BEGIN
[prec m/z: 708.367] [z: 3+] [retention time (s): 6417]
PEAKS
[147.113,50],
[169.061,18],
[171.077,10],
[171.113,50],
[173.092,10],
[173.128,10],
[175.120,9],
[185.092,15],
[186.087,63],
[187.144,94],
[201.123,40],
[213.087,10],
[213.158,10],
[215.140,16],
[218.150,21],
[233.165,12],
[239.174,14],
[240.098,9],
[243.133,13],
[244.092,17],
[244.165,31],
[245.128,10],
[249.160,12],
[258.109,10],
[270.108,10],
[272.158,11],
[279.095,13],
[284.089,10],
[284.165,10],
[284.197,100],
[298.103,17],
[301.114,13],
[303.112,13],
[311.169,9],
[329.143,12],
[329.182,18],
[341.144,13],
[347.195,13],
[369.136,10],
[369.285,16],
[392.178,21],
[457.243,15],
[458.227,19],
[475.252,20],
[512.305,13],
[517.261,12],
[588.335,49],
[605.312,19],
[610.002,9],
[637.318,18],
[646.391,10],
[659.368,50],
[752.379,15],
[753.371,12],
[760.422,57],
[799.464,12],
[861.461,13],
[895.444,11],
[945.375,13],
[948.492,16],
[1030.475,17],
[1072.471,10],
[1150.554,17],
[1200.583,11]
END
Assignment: IGLLYDIGQDSSTTAIQEAK
Match confidence: secure, 99%
Runners-up: none
PTMs: none | Molecular formula: C92H151N23O34 | Backbone bonds with an ion: 12 of 19 | Precursor neutral mass: 2122.079 Da | Order not shown by the fragments: I1-G2, L4-Q9, D10-S11
Peak labels:
147.113: y1
218.150: y2
347.195: y3
475.252: y4
588.335: y5
659.368: y6
760.422: y7
861.461: y8
948.492: y9
1150.554: y11
171.113: b2
284.197: b3
201.123: y2-NH3
329.182: y3-H2O
457.243: y4-H2O
458.227: y4-NH3
173.092: internal-TA
186.087: internal-GQ
240.098: internal-QE-H2O
244.092: internal-QD
258.109: internal-QE
279.095: internal-YD
301.114: internal-GQD
329.143: internal-QEA
392.178: internal-LYD

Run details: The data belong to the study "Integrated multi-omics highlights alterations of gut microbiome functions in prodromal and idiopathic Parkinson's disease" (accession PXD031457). Conditions of this sample: organism: human gut metagenome; material: feces; clinical group: idiopathic REM sleep behaviour disorder. Digestion of the proteins employed trypsin. These spectra were measured on Q Exactive HF.